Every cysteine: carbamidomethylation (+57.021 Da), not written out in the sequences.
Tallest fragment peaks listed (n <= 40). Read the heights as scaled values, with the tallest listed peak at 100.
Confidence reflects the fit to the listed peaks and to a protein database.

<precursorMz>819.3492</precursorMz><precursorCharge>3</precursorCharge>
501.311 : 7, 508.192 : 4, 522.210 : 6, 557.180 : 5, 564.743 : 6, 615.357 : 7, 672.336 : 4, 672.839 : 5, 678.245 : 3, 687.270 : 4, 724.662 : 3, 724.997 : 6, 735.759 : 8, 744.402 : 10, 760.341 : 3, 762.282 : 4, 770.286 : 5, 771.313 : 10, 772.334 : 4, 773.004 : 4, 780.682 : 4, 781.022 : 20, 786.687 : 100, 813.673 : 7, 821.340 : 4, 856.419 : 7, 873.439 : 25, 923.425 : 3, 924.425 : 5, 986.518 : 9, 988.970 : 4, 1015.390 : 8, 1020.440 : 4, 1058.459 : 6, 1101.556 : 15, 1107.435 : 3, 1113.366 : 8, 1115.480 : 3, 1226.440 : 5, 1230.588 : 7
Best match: ADS(+79.97)EKEEEDIEDIEENTRPK [very high, 99%]
Elemental formula: C96H155N26O47P; Theoretical neutral mass: 2455.0276 Da; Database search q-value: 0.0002; Measured neutral mass: 2455.026 Da; Cleavage: one end was not made by the enzyme; Order not shown by the fragments: A1-K5, E6-D9, T17-K20
Matched peaks:
501.311 : 7 y4, 508.192 : 4 b9-98(2+), 522.210 : 6 unknown, 557.180 : 5 b9(2+), 564.743 : 6 b10-98(2+), 615.357 : 7 y5, 672.336 : 4 y11(2+), 672.839 : 5 y11(2+) isotope, 678.245 : 3 b11(2+), 687.270 : 4 unknown, 724.662 : 3 unknown, 724.997 : 6 unknown, 735.759 : 8 b12(2+), 744.402 : 10 y6, 760.341 : 3 unknown, 762.282 : 4 unknown, 770.286 : 5 unknown, 771.313 : 10 b7-98, 772.334 : 4 unknown, 773.004 : 4 unknown, 780.682 : 4 unknown, 781.022 : 20 unknown, 786.687 : 100 prec-98(3+), 813.673 : 7 prec-17(3+), 821.340 : 4 unknown, 856.419 : 7 y7-17, 873.439 : 25 y7, 923.425 : 3 y15(2+), 924.425 : 5 unknown, 986.518 : 9 y8, 988.970 : 4 unknown, 1015.390 : 8 b9-98, 1020.440 : 4 unknown, 1058.459 : 6 unknown, 1101.556 : 15 y9, 1107.435 : 3 unknown, 1113.366 : 8 b9, 1115.480 : 3 unknown, 1226.440 : 5 b10, 1230.588 : 7 y10

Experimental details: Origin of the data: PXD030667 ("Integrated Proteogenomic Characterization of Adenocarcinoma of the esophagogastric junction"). This one is from Homo sapiens. The protease here was trypsin. What were the spectra measured on? autoflex.